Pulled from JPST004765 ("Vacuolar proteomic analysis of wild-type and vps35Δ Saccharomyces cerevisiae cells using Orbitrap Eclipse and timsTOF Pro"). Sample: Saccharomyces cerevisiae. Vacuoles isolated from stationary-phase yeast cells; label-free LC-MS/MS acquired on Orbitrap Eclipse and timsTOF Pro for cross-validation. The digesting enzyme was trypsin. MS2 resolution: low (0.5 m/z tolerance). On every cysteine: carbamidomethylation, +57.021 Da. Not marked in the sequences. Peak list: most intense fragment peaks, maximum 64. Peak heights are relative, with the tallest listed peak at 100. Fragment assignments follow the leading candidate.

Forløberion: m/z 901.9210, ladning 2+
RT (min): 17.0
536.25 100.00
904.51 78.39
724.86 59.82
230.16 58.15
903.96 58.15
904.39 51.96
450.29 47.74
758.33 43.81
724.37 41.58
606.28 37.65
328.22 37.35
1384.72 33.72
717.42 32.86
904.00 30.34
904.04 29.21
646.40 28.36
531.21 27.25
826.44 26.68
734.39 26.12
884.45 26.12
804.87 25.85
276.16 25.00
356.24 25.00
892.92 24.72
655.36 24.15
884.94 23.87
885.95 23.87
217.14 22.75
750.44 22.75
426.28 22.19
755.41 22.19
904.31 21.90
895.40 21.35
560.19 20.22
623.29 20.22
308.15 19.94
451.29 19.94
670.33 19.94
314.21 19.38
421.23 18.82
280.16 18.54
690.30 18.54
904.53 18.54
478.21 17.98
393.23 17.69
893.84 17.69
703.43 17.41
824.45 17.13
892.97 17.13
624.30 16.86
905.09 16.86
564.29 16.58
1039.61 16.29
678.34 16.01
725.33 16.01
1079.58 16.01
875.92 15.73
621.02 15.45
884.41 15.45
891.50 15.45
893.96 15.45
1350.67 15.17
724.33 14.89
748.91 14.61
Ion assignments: 450.29 [y3 +FQR]; 646.40 [y5 +PV]; 703.43 [y6 +G]; 891.50 [y8 +TS]; 1079.58 [y10 +TS]; 308.15 [b2 +CF]; 421.23 [b3 +L]; 536.25 [b4 +D]; 623.29 [b5 +S]; 724.37 [b6 +T]; 280.16 [a2]; 393.23 [a3]; 892.92 [precursor-H2O++]; 451.29 [y3 13C]
Call: CFLDSTTSTSGPVFQR 99%
Molecular formula: C77H119N21O27S; Calculated monoisotopic mass: 1801.8305 Da; Precursor mass error: -1.7 ppm; Intensity explained: 24%; Bond coverage: 9 of 15; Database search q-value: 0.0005; Protein: Uncharacterized protein YMR160W (YMR160W, Q03823); Residues: 749-764; Termini: one end was not made by the enzyme